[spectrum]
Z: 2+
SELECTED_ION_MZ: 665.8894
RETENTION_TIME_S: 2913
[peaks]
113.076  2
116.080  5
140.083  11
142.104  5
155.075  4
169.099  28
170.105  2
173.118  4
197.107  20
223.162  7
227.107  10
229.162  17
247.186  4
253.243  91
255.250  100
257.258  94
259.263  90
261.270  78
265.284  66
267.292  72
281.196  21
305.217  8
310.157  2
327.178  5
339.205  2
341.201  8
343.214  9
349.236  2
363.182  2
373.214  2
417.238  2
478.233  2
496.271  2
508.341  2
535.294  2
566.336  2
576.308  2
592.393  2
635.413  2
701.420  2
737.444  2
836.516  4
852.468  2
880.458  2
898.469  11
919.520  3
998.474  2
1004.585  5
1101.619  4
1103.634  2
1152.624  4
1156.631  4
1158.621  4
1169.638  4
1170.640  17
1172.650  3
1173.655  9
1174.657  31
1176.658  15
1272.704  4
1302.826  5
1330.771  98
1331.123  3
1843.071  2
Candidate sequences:
1) (+42.01)-AGRPAVAASGK(+304.21)	strong, 90%
Molecular formula: C51[13C]7H100N16[15N]2O17
Theoretical neutral mass: 1329.7689 Da
Mass error: -3.5 ppm
Intensity explained: 11%
Backbone bonds with an ion: 5 of 10
From protein: Cytochrome b-c1 complex subunit 7 (LOC100762374, A0A8C2MX17)
Species: Cricetulus griseus
Peak annotations: b3 327.178; b5-NH3 478.233; y2 508.341; y5 737.444; y6 836.516; a10 852.468; b10 880.458; precursor 1330.771

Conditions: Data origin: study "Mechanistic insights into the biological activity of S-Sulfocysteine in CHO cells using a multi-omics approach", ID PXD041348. This one is from Cricetulus griseus. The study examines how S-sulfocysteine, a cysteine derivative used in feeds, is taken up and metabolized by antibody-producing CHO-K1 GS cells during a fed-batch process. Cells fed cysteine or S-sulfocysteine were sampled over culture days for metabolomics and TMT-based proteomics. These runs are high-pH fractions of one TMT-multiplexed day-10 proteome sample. The sample: run type: fraction series; strain: CHO-K1 GS; material: cells; extract: tryptic peptides, high pH reversed-phase fraction; fraction: fraction 3. Enzyme used for proteolysis: trypsin. Mass spectrometer used: timsTOF Pro.